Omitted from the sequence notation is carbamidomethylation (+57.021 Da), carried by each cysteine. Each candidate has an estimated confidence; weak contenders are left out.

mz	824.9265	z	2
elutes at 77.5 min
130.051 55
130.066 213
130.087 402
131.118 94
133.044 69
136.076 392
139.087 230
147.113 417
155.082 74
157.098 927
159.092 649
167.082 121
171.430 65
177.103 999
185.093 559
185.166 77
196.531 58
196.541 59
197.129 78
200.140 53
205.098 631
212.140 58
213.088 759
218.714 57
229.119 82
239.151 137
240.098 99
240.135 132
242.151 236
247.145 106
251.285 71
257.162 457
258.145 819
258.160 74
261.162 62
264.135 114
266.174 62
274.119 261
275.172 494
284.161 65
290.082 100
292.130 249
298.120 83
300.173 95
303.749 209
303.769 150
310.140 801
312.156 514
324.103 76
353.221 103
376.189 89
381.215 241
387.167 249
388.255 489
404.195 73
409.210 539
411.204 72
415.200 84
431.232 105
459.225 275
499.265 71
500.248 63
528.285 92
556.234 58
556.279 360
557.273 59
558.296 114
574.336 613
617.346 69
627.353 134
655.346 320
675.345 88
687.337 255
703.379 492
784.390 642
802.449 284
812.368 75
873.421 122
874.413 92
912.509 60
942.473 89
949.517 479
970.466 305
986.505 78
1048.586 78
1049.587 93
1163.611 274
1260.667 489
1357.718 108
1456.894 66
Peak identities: {"y1-NH3": 130.087, "y1": 147.113, "imm(W)": 159.092, "a2": 177.103, "b2": 205.098, "y2-H2O": 257.162, "y2-NH3": 258.145, "a3": 264.135, "b3-H2O": 274.119, "y2": 275.172, "b3": 292.130, "int. PPD": 310.140, "int. PDV": 312.156, "int. FVQ[Deamidated]": 376.189, "y3": 388.255, "int. PPDV": 409.210, "int. VQ[Deamidated]W": 415.200, "int. PDVF": 459.225, "int. VQ[Deamidated]WL": 528.285, "int. PPDVF": 556.279, "int. Q[Deamidated]WLQ": 557.273, "int. PDVFV": 558.296, "y4": 574.336, "int. PPDVFV": 655.346, "int. PDVFVQ[Deamidated]": 687.337, "y5": 703.379, "y6": 802.449, "y7": 949.517, "y8": 1048.586, "y8 isotope": 1049.587, "y9": 1163.611, "y10": 1260.667, "y11": 1357.718}
Candidates, best first:
- GFSPPDVFVQ[Deamidated]WLQK, probability 0.99
Formula: C80H113N17O21 | Share of listed intensity explained: 59% | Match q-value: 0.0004 | Protein's organism: Equus caballus | Order not fixed by the main ion series: G1-F2

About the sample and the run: The sample material stems from Equus caballus. Label-free proteomics of horse cheek tooth dental pulp to characterise protein changes with ageing and dental disease. Teeth came from mature adult, old healthy and diseased (apical infection) horses, with old healthy teeth as age-matched controls for disease. Enzyme used for proteolysis: trypsin. Instrument: Q Exactive HF.